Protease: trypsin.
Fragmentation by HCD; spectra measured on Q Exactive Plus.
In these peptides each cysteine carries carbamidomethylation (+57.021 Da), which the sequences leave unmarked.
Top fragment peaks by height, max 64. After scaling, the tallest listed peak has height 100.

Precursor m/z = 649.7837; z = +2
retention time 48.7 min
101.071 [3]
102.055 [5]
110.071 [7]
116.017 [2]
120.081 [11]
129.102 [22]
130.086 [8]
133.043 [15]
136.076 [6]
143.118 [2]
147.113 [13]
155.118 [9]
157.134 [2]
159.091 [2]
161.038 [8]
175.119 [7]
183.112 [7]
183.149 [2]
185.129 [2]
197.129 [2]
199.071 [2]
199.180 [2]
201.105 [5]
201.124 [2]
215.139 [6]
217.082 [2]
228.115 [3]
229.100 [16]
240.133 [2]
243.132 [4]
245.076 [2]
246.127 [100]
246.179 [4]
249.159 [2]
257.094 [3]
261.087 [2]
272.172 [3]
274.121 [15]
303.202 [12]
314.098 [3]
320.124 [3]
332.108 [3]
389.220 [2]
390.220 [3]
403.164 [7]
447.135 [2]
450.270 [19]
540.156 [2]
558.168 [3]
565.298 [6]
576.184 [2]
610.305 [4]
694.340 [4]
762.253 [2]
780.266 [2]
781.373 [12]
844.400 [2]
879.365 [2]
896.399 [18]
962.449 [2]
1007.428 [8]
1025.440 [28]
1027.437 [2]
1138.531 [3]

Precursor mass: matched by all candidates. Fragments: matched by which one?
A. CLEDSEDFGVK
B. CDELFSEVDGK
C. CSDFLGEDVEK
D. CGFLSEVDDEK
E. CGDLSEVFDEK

A: CLEDSEDFGVK.

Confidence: 99%
What each peak is:
147.113,y1
246.179,y2
303.202,y3
450.270,y4
565.298,y5
694.340,y6
781.373,y7
896.399,y8
1025.440,y9
1138.531,y10
274.121,b2
403.164,b3
129.102,y1-H2O
130.086,y1-NH3
879.365,y8-NH3
1007.428,y9-H2O
133.043,a1
246.127,a2
199.071,internal SE-H2O
215.139,internal LE-CO
217.082,internal SE
243.132,internal LE
245.076,internal ED
314.098,internal EDS-H2O
320.124,internal DFG
332.108,internal EDS
447.135,internal DSED
102.055,immonium E
120.081,immonium F